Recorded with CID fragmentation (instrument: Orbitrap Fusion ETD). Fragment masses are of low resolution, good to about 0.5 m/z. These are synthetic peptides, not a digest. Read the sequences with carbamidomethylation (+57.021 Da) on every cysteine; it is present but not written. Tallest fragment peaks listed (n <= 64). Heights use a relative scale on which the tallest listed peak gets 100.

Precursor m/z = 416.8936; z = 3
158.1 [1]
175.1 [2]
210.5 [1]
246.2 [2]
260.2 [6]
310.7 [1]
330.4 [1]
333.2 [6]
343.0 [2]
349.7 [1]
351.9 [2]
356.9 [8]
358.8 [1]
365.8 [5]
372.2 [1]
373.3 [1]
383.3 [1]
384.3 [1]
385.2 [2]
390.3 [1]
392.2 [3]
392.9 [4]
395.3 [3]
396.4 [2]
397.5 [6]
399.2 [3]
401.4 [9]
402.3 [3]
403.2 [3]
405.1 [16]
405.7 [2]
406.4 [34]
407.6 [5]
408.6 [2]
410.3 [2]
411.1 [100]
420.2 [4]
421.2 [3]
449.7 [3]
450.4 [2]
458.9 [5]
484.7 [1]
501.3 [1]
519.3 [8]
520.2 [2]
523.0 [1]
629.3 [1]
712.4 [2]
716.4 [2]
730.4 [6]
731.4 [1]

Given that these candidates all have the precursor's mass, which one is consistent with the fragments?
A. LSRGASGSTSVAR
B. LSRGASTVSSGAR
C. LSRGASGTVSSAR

Answer: C
Compare the matched b and y ions: 7 for A, 4 for B and 13 for C.

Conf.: 99%
Matched peaks:
| m/z | ion |
|---|---|
| 175.1 | y1 |
| 333.2 | y3 |
| 420.2 | y4 |
| 519.3 | y5 |
| 260.2 | y5(2+) |
| 730.4 | b8 |
| 365.8 | b8(2+) |
| 458.9 | b10(2+) |
| 406.4 | b9-H2O(2+) |
| 449.7 | b10-H2O(2+) |
| 411.1 | precursor-H2O(3+) |
| 520.2 | y5+i |
| 731.4 | b8+i |